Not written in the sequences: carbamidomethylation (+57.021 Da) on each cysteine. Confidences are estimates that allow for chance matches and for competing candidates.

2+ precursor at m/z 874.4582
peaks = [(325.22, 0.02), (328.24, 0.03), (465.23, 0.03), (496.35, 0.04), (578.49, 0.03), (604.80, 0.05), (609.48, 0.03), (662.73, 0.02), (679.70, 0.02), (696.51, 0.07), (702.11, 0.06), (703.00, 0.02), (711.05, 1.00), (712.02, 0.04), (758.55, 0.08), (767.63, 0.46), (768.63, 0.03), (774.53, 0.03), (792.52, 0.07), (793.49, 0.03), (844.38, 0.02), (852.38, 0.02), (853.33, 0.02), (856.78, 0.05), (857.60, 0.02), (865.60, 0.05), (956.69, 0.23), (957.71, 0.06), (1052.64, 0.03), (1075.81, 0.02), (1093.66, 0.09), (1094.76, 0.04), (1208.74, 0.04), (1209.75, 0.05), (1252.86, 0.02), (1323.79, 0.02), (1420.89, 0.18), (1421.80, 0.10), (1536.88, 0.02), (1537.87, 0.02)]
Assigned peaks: y3 = 325.22, b3 = 328.24, y5 = 496.35, y6 = 609.48, y7 = 696.51, y13++ = 711.05, y14-H2O++ = 758.55, y14++ = 767.63, b7-H2O = 774.53, b7 = 792.52, b7 isotope = 793.49, precursor-H2O++ = 865.60, y9 = 956.69, y9 isotope = 957.71, b9 = 1052.64, y10-H2O = 1075.81, y10 = 1093.66, y10 isotope = 1094.76, y11 = 1208.74, b11 = 1252.86, y12 = 1323.79, y13 = 1420.89, y13 isotope = 1421.80, b14 = 1536.88, b14 isotope = 1537.87
Sequence: TILPDDHPYSIGNLGK[Label:13C(6)15N(2)]
Chance of being right: 99%
Bond coverage: 11 of 15
From protein: Pyruvate oxidase (poxB, A0A0H3KIX5)
Position in protein: 240-255
Protein's organism: Staphylococcus aureus
Neutral mass: 1746.902 Da
Order not shown by the fragments: T1-I2, P8-Y9, G12-N13, G15-K16

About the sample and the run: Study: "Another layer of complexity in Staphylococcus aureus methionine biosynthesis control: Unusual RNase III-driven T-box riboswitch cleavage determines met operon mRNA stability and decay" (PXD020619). The sample material stems from Staphylococcus aureus subsp. aureus str. Newman. Cleaved with trypsin. The fragmentation method was CID. Fragment m/z values are accurate only to about 0.5.